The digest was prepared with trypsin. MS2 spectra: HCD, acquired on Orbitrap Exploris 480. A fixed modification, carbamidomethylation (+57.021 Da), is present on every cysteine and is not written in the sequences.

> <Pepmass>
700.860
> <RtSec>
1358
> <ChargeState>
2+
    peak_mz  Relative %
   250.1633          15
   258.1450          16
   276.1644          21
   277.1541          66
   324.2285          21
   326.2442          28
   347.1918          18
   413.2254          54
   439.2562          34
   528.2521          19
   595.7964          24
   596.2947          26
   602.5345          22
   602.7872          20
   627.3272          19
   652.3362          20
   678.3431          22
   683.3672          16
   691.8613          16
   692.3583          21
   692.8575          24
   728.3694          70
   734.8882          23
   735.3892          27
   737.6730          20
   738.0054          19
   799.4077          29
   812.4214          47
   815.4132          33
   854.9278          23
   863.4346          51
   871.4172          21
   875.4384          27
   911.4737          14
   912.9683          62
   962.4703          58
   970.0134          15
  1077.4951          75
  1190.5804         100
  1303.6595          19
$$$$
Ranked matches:
#1 PLLDSFTVDHTR: high, 99%
PTMs: none
Elemental formula: C62H97N17O20
Cleavages seen: 10 of 11
Precursor neutral mass: 1399.705 Da
Peak assignments:
| m/z | ion |
|---|---|
| 276.16 | y2 |
| 324.23 | b3 |
| 413.23 | y3 |
| 439.26 | b4 |
| 528.25 | y4 |
| 595.80 | y10++ |
| 596.29 | y10++ iso1 |
| 627.33 | y5 |
| 652.34 | y11++ |
| 691.86 | parent-H2O++ |
| 692.36 | parent-H2O++ iso1 |
| 692.86 | parent-H2O++ iso2 |
| 728.37 | y6 |
| 875.44 | y7 |
| 962.47 | y8 |
| 1077.50 | y9 |
| 1190.58 | y10 |
| 1303.66 | y11 |